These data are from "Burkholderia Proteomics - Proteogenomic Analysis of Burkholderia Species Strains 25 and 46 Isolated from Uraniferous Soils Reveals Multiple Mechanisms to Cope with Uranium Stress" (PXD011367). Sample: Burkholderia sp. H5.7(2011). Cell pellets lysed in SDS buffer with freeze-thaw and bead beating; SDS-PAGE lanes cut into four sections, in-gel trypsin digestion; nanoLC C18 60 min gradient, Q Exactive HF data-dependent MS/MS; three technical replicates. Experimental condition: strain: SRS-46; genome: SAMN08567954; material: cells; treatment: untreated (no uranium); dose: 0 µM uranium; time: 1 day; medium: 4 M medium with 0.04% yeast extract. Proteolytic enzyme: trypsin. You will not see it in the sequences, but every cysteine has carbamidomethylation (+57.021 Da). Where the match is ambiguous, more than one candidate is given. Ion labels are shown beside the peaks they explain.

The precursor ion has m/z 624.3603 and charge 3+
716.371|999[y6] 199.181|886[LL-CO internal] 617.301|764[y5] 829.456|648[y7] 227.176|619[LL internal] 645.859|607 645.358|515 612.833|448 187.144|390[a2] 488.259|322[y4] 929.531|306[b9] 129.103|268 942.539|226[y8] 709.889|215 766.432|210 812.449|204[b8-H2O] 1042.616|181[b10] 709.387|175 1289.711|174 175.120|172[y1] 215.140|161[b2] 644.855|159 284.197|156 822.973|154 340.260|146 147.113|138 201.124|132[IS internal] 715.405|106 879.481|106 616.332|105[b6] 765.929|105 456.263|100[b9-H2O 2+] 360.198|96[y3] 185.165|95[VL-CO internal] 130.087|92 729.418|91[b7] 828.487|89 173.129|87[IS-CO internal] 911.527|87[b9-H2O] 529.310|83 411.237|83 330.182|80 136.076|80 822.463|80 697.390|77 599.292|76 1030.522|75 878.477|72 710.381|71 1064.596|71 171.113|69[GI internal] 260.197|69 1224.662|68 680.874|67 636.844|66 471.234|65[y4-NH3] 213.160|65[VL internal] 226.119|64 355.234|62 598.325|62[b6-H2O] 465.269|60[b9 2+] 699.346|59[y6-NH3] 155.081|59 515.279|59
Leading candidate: TISKEGITVLLVEQNAR (confidence 99%)
PTMs: none; Theoretical neutral mass: 1870.0524 Da; Share of listed intensity explained: 57%; Bond coverage: 10 of 16; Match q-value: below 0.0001; Protein: ABC transporter ATP-binding protein (BW685_07370, A0A102LC68); Location: 183-199; Neutral mass: 1870.059 Da